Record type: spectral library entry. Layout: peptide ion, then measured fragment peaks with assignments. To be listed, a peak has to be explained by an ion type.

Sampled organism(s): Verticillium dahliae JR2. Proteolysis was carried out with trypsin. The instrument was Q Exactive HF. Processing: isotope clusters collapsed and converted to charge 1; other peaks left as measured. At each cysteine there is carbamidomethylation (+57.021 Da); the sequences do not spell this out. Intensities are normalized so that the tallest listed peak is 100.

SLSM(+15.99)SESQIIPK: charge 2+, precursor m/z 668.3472
129.10 23 y1-H2O
130.09 6 y1-NH3
147.11 20 y1
173.13 69 a2
201.12 15 b2
226.16 15 y2-H2O
235.08 13 int. SM(+15.99)
244.17 100 y2
270.14 9 b3-H2O
288.15 7 b3
357.25 11 y3
685.43 10 y6
814.46 6 y7
901.50 34 y8
1071.57 11 y10-CH4SO
1135.56 13 y10
Match confidence: 99%

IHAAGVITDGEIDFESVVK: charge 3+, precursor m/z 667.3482
147.11 12 y1
187.07 6 int. GE
189.09 6 int. TD-CO
215.14 5 int. IT
217.08 17 int. TD
229.12 8 int. ID
246.18 16 y2
251.15 17 b2
274.10 10 int. TDG
277.12 5 int. FE
302.10 5 int. DGE
322.19 22 b3
393.22 14 b4
432.28 18 y4
450.25 14 b5
479.18 5 int. DFES
521.32 14 a6
549.32 100 b6
561.32 12 y5
662.40 41 b7
708.39 38 y6
823.42 71 y7
935.51 9 b10
936.50 33 y8
1064.54 25 b11
1065.53 14 y9
1122.56 18 y10
1237.59 5 y11
Match confidence: 99%